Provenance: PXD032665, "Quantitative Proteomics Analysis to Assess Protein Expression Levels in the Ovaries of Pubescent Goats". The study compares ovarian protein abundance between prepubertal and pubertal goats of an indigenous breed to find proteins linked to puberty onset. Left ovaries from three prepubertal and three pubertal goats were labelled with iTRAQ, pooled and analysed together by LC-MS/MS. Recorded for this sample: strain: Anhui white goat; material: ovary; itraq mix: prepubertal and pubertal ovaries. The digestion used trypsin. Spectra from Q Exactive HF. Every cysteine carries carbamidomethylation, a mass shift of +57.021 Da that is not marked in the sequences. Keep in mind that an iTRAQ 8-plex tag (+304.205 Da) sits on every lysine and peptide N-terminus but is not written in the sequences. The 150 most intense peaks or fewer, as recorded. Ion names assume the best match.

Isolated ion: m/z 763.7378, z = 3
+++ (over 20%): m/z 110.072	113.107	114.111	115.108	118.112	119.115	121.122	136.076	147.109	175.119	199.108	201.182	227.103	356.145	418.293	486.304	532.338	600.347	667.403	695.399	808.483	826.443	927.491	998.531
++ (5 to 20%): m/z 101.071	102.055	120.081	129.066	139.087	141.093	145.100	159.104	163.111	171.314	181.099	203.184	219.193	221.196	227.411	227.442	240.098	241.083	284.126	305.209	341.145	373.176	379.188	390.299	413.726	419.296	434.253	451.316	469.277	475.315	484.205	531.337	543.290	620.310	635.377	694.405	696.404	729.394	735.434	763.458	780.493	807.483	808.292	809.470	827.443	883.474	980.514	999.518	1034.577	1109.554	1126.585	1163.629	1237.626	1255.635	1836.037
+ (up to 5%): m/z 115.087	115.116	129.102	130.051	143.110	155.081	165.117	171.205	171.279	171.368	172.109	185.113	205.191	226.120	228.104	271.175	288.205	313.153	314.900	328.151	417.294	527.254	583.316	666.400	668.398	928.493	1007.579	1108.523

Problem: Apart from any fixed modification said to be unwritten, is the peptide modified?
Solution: No.

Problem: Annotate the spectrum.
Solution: imm(Q) at 101.071, imm(E) at 102.055, reporter at 113.107, reporter at 114.111, reporter at 115.108, reporter at 115.116, reporter at 118.112, reporter at 119.115, reporter at 121.122, imm(Y) at 136.076, y1 at 175.119, int(TP-H2O) at 181.099, int(TP) at 199.108, int(PE) at 227.103, int(PE) isotope at 228.104, y2-NH3 at 271.175, y2 at 288.205, int(NPT) at 313.153, int(TPE) at 328.151, int(PEN) at 341.145, int(PEE) at 356.145, a1 at 390.299, y7 2+ at 413.726, b1 at 418.293, b1 isotope at 419.296, y4-NH3 at 469.277, b2 at 475.315, int(PEEQ) at 484.205, y4 at 486.304, b3 at 532.338, y5-NH3 at 583.316, y5 at 600.347, b4 at 695.399, b4 isotope at 696.404, y6 at 729.394, a5 at 780.493, b5 at 808.483, y7 at 826.443, y7 isotope at 827.443, y8 at 927.491, y8 isotope at 928.493, y9-H2O at 980.514, y9 at 998.531, b7 at 1034.577, y10-NH3 at 1109.554, y10 at 1126.585, b8 at 1163.629, y11-H2O at 1237.626, y11 at 1255.635

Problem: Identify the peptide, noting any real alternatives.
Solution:
1. LGGYLPEEQATPENPTIR	99%

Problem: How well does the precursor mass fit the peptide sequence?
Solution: Compared with the calculated m/z (763.7391), the error amounts to -1.7 ppm.

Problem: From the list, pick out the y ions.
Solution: y1, y2, y4, y5, y6, y7, y8, y9, y10 and y11.